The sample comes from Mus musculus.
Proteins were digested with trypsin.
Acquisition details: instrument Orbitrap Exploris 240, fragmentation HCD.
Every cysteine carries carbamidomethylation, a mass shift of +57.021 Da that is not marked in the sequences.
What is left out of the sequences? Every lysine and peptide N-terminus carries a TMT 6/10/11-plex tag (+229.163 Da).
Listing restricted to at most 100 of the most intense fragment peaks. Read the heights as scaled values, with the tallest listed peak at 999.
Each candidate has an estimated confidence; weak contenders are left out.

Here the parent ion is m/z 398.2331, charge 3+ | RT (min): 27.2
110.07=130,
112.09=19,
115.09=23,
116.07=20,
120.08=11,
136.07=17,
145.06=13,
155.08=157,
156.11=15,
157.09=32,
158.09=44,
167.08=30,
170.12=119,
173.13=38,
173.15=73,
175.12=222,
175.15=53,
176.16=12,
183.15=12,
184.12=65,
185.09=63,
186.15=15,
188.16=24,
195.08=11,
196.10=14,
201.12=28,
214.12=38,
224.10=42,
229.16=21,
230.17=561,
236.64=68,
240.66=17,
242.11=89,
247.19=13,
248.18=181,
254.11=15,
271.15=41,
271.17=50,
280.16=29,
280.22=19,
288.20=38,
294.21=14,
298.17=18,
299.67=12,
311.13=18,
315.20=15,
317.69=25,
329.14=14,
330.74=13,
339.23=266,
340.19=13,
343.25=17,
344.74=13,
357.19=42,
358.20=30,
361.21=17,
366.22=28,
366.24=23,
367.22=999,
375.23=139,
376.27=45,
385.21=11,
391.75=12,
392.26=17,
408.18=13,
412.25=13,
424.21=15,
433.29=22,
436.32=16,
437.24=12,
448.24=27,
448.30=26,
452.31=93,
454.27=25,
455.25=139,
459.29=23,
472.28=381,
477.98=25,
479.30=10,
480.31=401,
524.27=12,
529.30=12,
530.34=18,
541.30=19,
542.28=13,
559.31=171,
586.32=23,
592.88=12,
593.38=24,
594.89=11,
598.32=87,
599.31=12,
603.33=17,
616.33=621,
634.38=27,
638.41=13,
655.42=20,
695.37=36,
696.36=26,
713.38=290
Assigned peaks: [(175.12, "y1 +R"), (288.20, "y2 +I"), (375.23, "y3 +S"), (472.28, "y4 +P"), (236.64, "y4++"), (559.31, "y5 +S"), (280.16, "y5++"), (616.33, "y6 +G"), (713.38, "y7 +P"), (357.19, "y7++"), (367.22, "b1 +H"), (184.12, "b1++"), (480.31, "b2 +L"), (240.66, "b2++"), (634.38, "b4 +PG"), (317.69, "b4++"), (361.21, "b5++ +S"), (158.09, "y1-NH3"), (271.17, "y2-NH3"), (358.20, "y3-NH3"), (454.27, "y4-H2O"), (455.25, "y4-NH3"), (541.30, "y5-H2O"), (542.28, "y5-NH3"), (271.15, "y5-H2O++"), (598.32, "y6-H2O"), (599.31, "y6-NH3"), (299.67, "y6-H2O++"), (695.37, "y7-H2O"), (696.36, "y7-NH3"), (339.23, "a1"), (452.31, "a2"), (145.06, "int. GS"), (155.08, "int. PG"), (157.09, "int. SP-CO"), (167.08, "int. SP-H2O"), (173.13, "int. SI-CO"), (185.09, "int. SP"), (201.12, "int. SI"), (224.10, "int. PGS-H2O"), (242.11, "int. PGS"), (298.17, "int. PSI"), (329.14, "int. GSPS"), (110.07, "imm(H)"), (112.09, "imm(R-NH3)"), (230.17, "whole tag")]
Proposed sequence: HLPGSPSIR
How sure: 99%
Monoisotopic mass: 1191.6927 Da | Precursor mass error: -12.7 ppm | Intensity explained: 81% | Bonds covered: 8 of 8 | Source protein: Ankyrin-2 (Ank2, Q8C8R3) | Residues: 1896-1904